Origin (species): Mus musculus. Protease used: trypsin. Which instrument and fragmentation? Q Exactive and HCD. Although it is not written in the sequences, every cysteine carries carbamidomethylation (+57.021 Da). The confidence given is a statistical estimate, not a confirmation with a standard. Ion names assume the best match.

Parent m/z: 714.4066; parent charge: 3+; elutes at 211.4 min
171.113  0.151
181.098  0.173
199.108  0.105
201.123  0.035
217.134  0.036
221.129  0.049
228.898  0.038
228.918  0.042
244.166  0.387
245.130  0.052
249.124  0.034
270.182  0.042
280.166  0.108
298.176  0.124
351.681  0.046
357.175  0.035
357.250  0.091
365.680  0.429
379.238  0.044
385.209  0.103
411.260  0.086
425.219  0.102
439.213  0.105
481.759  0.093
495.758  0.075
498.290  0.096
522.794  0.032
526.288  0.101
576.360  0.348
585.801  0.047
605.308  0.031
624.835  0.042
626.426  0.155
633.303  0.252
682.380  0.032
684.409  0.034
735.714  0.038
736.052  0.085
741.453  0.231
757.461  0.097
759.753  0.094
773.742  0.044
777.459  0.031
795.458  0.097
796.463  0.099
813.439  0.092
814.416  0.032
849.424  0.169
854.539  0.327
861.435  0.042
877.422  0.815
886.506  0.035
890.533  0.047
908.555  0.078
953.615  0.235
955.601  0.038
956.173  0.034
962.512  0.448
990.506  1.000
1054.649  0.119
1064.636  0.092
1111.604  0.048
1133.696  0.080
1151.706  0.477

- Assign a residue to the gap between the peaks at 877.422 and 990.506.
  The spacing of 113.084 matches leucine or isoleucine (L/I), whose residue mass is 113.084.

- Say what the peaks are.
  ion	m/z
int PT-CO	171.113
int PT-H2O	181.098
int PT	199.108
int TV	201.123
int PF-CO	217.134
y2	244.166
int PF	245.130
int GVL	270.182
int PTV-H2O	280.166
int PTV	298.176
y3	357.250
b6²⁺	365.680
int VIDG	385.209
int LPTV	411.260
b7²⁺	439.213
b8²⁺	495.758
int PTVID	526.288
y11²⁺	576.360
b10-H2O²⁺	585.801
a5	605.308
y6	626.426
b5	633.303
y7	741.453
a7	849.424
y8	854.539
b7	877.422
y9	953.615
a8	962.512
b8	990.506
y10	1054.649
y11-H2O	1133.696
y11	1151.706

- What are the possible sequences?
  PRESYPFLPTVIDGVLLPK
Probability: 99%

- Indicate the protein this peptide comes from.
  Liver carboxylesterase 1 (Ces1, Q8VCC2), residues 311 to 329.

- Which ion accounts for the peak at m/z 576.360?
  The peak at m/z 576.360 is assigned to y11²⁺, which represents the last 11 residues (PTVIDGVLLPK), charge 2+.

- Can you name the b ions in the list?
  b5, b6, b7 and b8.

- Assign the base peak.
  The peak at m/z 990.506 belongs to b8, i.e. the first 8 residues (PRESYPFL), charge 1+.